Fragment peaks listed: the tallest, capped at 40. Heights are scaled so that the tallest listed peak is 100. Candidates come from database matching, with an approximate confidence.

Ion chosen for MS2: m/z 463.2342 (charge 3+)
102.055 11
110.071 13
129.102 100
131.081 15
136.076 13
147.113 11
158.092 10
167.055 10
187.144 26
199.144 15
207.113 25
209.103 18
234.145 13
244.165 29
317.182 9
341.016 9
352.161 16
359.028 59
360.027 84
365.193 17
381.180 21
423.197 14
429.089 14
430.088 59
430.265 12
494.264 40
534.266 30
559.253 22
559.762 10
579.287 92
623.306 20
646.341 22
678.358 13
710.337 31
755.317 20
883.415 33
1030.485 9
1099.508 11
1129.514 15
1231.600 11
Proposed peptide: (cam)-VAHVDVSEIM(ox)SK, probability 0.60; else VAH(cam)VDVSEIM(ox)SK, probability 0.25; else something unlisted, probability 0.15
These differ only in where the modification sits.
Marked peaks (first sequence):
m/z 147.113: y1
m/z 234.145: y2
m/z 381.180: y3
m/z 494.264: y4
m/z 623.306: y5
m/z 710.337: y6
m/z 1231.600: y11
m/z 365.193: b3
m/z 579.287: b5
m/z 678.358: b6
m/z 317.182: y3-CH4SO
m/z 430.265: y4-CH4SO
m/z 646.341: y6-CH4SO
m/z 129.102: a1
m/z 352.161: int. HVD
m/z 423.197: int. AHVD
m/z 102.055: imm(E)
m/z 110.071: imm(H)

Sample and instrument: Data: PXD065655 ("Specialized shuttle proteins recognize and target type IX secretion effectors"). The sample material stems from Flavobacterium johnsoniae. Sample conditions: strain: CJ1827 (streptomycin-resistant derivative of ATCC 17061); material: cell lysate; medium: Casitone Yeast Extract (CYE); extract: anti-GFP co-immunoprecipitation after DSSO cross-linking. Digestion: trypsin. Mass spectrometer used: Q Exactive Plus. The peak lists were processed by MaxQuant, which moves fragments of known charge to their 1+ m/z.